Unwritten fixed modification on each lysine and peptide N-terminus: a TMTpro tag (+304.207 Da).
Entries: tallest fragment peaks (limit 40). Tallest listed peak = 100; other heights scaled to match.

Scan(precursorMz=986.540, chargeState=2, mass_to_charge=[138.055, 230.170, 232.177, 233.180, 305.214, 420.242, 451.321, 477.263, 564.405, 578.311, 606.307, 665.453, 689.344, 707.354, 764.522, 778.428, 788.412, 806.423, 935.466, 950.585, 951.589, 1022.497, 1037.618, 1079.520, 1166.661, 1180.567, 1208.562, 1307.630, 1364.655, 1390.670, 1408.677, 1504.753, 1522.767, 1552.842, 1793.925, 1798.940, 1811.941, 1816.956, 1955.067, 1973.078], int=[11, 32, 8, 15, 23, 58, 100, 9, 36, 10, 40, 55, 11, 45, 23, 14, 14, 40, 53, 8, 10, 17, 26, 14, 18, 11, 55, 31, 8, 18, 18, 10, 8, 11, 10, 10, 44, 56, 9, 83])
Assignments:
* 451.321 = y1
* 564.405 = y2
* 665.453 = y3
* 764.522 = y4
* 950.585 = y6
* 1037.618 = y7
* 1166.661 = y8
* 1552.842 = y12
* 420.242 = b1
* 477.263 = b2
* 606.307 = b3
* 707.354 = b4
* 806.423 = b5
* 935.466 = b6
* 1022.497 = b7
* 1079.520 = b8
* 1208.562 = b9
* 1307.630 = b10
* 1408.677 = b11
* 689.344 = b4-H2O
* 788.412 = b5-H2O
* 1390.670 = b11-H2O
* 578.311 = a3
* 778.428 = a5
* 1180.567 = a9
* 305.214 = intact tag
Interpretation: DGETVESGEVTIK
P(correct): 0.99
Mods: only the fixed ones; Elemental formula: C72[13C]14H144N16[15N]4O31; Calculated mass: 1971.0657 Da; Cleavages seen: 12 of 12; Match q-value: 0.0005; Protein: Sulfite oxidase, mitochondrial (SUOX, P51687); Residues: 434-446; Taxon: Homo sapiens; Order not fixed by the main ion series: none

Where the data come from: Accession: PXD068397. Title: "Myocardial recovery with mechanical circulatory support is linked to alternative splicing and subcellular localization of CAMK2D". Derived from Homo sapiens. The enzyme used for digestion was trypsin. These spectra were measured on Q Exactive HF-X. Multiply charged fragments may be listed at their singly charged m/z, since the data were charge-deconvoluted.